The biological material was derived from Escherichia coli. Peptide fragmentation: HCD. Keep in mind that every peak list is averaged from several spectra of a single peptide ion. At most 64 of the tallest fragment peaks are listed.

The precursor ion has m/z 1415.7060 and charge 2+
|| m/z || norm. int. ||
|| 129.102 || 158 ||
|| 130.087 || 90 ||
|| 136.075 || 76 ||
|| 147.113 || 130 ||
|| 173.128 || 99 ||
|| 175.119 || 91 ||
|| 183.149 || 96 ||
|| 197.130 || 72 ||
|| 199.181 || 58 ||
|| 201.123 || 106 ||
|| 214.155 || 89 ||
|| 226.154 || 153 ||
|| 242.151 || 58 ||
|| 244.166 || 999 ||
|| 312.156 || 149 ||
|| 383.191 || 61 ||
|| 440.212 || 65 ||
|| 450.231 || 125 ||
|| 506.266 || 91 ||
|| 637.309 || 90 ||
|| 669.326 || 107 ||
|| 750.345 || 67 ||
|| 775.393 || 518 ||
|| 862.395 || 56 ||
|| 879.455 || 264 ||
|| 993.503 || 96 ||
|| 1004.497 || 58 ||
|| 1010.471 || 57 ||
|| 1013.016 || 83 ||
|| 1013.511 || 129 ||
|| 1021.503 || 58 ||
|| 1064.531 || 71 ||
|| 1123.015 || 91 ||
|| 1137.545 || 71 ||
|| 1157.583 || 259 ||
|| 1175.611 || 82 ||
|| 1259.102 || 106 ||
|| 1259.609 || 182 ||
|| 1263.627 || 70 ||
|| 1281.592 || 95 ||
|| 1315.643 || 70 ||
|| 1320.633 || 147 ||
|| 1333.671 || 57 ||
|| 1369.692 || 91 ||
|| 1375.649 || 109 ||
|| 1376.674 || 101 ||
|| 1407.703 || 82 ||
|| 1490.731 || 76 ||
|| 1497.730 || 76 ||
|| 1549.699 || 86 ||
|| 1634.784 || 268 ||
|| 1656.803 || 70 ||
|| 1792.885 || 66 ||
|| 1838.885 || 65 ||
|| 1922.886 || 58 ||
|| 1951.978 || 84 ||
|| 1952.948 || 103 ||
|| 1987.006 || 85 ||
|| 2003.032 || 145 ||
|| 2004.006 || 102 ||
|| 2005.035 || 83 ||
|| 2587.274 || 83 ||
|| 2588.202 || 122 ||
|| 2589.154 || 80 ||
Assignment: SILPVDQGVEHSAGASFAANPLYFDPK
Assignment confidence: confident, 99%
Also possible: n/a
Modifications: none
Share of listed intensity explained: 51%
Source protein: Fructose-bisphosphate aldolase class 1 (fbaB, P0A991)
Location: 69-95
Protein's organism: Escherichia coli
Residues whose order the peaks leave open: S1-I2, P4-E10, S12-A13, G14-A15, S16-A18, P21-L22, F24-D25
Peak assignments: y1 (147.113) | y2 (244.166) | y4 (506.266) | y5 (669.326) | y7 (879.455) | y8 (993.503) | y9 (1064.531) | y12 (1369.692) | y14 (1497.730) | y17 (1792.885) | y24 2+ (1259.102) | y25 2+ (1315.643) | b2 (201.123) | b11 (1175.611) | b13 (1333.671) | b20 (1951.978) | b25 (2587.274) | y1-H2O (129.102) | y1-NH3 (130.087) | y2-H2O (226.154) | b10-NH3 (1021.503) | b11-H2O (1157.583) | a2 (173.128) | int. PV (197.130) | int. PVD (312.156) | int. PVDQ (440.212) | Imm-Y (136.075) | y24 2+ isotope (1259.609)